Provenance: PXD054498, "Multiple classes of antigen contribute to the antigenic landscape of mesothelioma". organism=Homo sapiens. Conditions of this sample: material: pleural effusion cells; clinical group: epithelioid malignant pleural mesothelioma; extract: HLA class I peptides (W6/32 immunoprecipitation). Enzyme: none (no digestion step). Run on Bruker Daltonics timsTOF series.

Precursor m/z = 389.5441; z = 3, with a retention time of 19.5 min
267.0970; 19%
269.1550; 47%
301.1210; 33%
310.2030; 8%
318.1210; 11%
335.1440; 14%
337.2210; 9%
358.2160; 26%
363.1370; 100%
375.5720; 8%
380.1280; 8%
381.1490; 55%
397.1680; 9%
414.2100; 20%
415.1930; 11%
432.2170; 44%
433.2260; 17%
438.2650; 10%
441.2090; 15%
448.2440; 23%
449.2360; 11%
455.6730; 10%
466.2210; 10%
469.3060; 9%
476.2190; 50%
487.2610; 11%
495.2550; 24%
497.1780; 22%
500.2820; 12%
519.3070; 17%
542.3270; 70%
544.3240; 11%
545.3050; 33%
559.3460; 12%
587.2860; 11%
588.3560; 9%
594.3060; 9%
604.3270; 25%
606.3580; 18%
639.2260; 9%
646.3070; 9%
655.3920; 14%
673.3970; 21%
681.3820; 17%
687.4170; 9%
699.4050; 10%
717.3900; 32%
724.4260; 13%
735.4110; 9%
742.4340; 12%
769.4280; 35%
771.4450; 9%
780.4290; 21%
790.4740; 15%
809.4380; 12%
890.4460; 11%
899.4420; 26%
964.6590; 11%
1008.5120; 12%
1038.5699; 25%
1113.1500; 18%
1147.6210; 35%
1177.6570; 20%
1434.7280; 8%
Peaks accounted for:
mz,ion
269.1550,y2
363.1370,b3-H2O
381.1490,b3
414.2100,y3-H2O
432.2170,y3
433.2260,y3 M+1
469.3060,internal-NIKI
476.2190,b4-H2O
545.3050,y4
673.3970,y5
717.3900,b6-H2O
735.4110,b6
Likeliest peptide: EHNIKIYHL (99%)
Modified residues: none
Formula: C54H83N15O14
Precursor error: -11.9 ppm
Matched intensity: 34%
Bonds covered: 5 of 8
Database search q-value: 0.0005
Protein: Septin-2 (SEPTIN2, Q15019)
Order not shown by the fragments: E1-N3, H8-L9